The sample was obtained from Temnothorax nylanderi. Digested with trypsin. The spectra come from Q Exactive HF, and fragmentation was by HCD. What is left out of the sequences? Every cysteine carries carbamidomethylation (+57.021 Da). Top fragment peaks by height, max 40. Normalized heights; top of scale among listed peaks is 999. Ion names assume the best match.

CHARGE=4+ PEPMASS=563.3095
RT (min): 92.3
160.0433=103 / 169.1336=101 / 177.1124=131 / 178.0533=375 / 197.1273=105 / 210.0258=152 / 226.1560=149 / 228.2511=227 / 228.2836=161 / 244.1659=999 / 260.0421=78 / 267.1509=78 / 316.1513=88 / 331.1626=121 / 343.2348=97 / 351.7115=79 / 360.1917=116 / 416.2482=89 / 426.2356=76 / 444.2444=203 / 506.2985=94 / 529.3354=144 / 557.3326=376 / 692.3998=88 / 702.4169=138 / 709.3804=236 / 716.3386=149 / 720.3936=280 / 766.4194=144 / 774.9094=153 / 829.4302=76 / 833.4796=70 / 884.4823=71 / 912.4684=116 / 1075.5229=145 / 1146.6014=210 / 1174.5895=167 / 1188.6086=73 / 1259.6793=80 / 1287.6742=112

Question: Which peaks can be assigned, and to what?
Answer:
| m/z | ion |
|---|---|
| 244.1659 | y2 +PK |
| 343.2348 | y3 +V |
| 506.2985 | y4 +Y |
| 702.4169 | y6 +PV |
| 351.7115 | y6²⁺ |
| 709.3804 | y12²⁺ |
| 331.1626 | b3 +KSD |
| 444.2444 | b4 +I |
| 557.3326 | b5 +L |
| 720.3936 | b6 +Y |
| 833.4796 | b7 +L |
| 774.9094 | b13²⁺ |
| 226.1560 | y2-H2O |
| 884.4823 | y8-H2O |
| 426.2356 | b4-H2O |
| 416.2482 | a4 |
| 529.3354 | a5 |
| 692.3998 | a6 |
| 169.1336 | internal-PV-CO |
| 197.1273 | internal-PV |
| 316.1513 | internal-SDI |
| 360.1917 | internal-PVY |

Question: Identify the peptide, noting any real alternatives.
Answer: KSDILYLFDRPAEPVYVPK (almost certain, 99%)

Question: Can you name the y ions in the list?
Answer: y2, y3, y4, y6 and y12.

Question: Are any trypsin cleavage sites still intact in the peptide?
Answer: The chain stayed uncut after K1, which makes 1.

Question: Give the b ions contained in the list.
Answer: b3, b4, b5, b6, b7 and b13.